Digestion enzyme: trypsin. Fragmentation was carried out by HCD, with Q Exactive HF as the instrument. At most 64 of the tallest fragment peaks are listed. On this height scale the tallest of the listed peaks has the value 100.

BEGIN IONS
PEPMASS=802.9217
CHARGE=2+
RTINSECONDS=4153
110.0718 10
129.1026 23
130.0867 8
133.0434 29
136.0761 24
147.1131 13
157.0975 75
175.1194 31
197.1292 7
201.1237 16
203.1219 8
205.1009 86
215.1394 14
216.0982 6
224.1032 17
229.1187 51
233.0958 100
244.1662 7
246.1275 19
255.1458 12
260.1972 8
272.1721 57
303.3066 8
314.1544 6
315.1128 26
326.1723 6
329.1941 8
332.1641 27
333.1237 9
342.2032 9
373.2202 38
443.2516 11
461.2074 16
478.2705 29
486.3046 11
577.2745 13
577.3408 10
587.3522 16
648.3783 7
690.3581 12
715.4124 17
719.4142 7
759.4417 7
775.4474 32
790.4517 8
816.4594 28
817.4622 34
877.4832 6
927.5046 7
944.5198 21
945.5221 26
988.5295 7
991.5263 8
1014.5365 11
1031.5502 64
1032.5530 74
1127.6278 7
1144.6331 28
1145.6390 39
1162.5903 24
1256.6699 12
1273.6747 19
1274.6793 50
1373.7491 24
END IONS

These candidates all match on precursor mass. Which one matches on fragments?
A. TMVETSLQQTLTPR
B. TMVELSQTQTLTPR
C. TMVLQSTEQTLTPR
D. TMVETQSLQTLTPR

TMVELSQTQTLTPR, labeled B.

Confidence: confident, 99%
Peak annotations: y1+ = 175.1194, int TL-H2O = 197.1292, int LS = 201.1237, a2+ = 205.1009, int TL = 215.1394, int SQ = 216.0982, int VE = 229.1187, b2+ = 233.0958, y2-NH3+ = 255.1458, y2+ = 272.1721, b3-H2O+ = 314.1544, b3+ = 332.1641, int VEL = 342.2032, y3+ = 373.2202, b4+ = 461.2074, y4+ = 486.3046, y5+ = 587.3522, y6+ = 715.4124, y7+ = 816.4594, y8+ = 944.5198, y9+ = 1031.5502, y9+ iso1 = 1032.5530, y10+ = 1144.6331, y10+ iso1 = 1145.6390, y11+ = 1273.6747